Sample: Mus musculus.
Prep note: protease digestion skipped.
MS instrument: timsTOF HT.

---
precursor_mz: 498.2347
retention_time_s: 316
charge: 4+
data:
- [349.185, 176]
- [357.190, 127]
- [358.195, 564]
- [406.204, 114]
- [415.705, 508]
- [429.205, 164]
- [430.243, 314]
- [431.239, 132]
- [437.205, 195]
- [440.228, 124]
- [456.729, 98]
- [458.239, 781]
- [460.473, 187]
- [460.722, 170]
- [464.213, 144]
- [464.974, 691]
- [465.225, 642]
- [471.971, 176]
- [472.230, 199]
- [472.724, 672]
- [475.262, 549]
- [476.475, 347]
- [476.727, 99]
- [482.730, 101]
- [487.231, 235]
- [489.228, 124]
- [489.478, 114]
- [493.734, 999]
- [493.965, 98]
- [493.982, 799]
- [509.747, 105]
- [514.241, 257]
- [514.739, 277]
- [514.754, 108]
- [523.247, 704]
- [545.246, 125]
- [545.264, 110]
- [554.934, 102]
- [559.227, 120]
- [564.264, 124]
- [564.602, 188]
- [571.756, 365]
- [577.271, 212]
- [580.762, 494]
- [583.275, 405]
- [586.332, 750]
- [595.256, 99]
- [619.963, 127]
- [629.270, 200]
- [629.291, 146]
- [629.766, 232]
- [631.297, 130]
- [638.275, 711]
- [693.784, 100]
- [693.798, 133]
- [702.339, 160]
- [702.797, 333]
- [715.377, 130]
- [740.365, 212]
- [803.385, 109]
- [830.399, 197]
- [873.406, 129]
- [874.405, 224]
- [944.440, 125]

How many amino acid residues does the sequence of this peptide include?
18 residues.

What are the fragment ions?
y5 = 559.227, y8 = 873.406, y8^2 = 437.205, y9 = 944.440, y9^2 = 472.724, y10^2 = 523.247, y11^2 = 580.762, y12^2 = 638.275, y13^2 = 702.797, y15^3 = 545.246, b3 = 357.190, b4 = 458.239, b5 = 586.332, b6 = 715.377, b6^2 = 358.195, b7 = 830.399, b7^2 = 415.705, b15^3 = 564.264, b16^2 = 874.405, b16^3 = 583.275, y10-H2O^2 = 514.241, y11-H2O^2 = 571.756, y12-H2O^2 = 629.270, y12-NH3^2 = 629.766, b4-H2O = 440.228, b6-H2O^2 = 349.185, b8-H2O^2 = 464.213, b9-H2O^2 = 514.739, b12-H2O^2 = 629.291, a4 = 430.243, prec-H2O^4 = 493.734, prec-NH3^4 = 493.982, b15^3 M+1 = 564.602

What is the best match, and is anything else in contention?
ARETKEDDTAGTRMQGHS [99%]

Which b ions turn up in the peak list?
b3, b4, b5, b6, b7, b15 and b16.

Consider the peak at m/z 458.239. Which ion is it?
The peak at m/z 458.239 belongs to b4, i.e. the first 4 residues (ARET), charge 1+.